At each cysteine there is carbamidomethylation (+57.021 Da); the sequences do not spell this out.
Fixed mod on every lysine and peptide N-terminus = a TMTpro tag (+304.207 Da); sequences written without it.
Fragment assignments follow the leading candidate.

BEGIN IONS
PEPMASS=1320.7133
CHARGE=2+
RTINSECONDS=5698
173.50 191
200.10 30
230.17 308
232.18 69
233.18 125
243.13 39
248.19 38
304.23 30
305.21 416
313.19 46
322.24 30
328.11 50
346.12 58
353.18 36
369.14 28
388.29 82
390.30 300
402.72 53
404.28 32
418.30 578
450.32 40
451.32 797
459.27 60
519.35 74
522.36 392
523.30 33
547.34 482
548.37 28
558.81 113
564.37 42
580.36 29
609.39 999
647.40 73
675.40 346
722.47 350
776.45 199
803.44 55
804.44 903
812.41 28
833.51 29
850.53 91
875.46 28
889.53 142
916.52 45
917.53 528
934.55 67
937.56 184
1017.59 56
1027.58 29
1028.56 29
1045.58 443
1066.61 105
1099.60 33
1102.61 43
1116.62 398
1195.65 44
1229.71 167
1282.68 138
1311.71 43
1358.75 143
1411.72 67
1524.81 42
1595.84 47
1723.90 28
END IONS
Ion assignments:
int. QA	200.10
int. EI	243.13
whole tag	305.21
int. IQA	313.19
int. ESE-H2O	328.11
int. ESE	346.12
a1	390.30
b1	418.30
y1	451.32
a2	519.35
y2	522.36
b2	547.34
y3	609.39
a3	647.40
b3	675.40
y4	722.47
a4	776.45
b4	804.44
y5-NH3	833.51
y5	850.53
a5	889.53
b5	917.53
y6	937.56
a6	1017.59
b6-H2O	1027.58
b6-NH3	1028.56
b6	1045.58
y7	1066.61
b7-NH3	1099.60
b7	1116.62
y8	1195.65
b8	1229.71
y9	1282.68
precursor-H2O++	1311.71
b9	1358.75
y10	1411.72
y11	1524.81
y12	1595.84
y13	1723.90
Proposed peptide: LEQEIQALESEESQISAK (prob. 0.99)
Mods: only the fixed ones | Calculated mass: 2639.4151 Da | Error: -1.2 ppm | Backbone bonds with an ion: 17 of 17 | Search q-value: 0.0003 | Precursor neutral mass: 2639.412 Da | Order not fixed by the main ion series: none

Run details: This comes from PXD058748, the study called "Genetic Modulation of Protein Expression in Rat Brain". Source organism: Rattus norvegicus. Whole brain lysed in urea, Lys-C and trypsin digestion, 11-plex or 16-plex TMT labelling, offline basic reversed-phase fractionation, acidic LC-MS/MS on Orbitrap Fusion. Conditions of this sample: material: whole brain. The peptides result from digestion with trypsin. Recorded with HCD fragmentation (instrument: Orbitrap Fusion).